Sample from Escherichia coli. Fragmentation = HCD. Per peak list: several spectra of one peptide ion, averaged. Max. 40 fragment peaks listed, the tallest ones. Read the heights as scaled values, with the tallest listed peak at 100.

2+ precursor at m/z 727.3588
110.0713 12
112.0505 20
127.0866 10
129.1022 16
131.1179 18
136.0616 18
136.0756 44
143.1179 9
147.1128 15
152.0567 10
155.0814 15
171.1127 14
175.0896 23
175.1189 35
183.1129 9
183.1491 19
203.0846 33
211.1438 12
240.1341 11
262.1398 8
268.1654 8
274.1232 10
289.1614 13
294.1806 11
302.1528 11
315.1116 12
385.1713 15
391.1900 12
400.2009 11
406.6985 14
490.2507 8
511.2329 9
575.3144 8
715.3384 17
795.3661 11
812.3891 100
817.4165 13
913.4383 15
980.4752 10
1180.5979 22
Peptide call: IC(+57.02)GPLTPPAEENR (firm, 99%)
PTMs: carbamidomethylation on C2 | Calculated monoisotopic mass: 1452.7031 Da | Explained intensity: 39% | Cleavages seen: 6 of 12 | Residues the ladder does not order: I1-C2, G3-L5, P8-E11
Peak labels:
- y1, 175.1189
- y2, 289.1614
- y6, 715.3384
- y7, 812.3891
- y7 2+, 406.6985
- y8, 913.4383
- y11, 1180.5979
- b2, 274.1232
- y3-H2O, 400.2009
- y7-NH3, 795.3661
- int GPL, 268.1654
- int C(+57.02)GP, 315.1116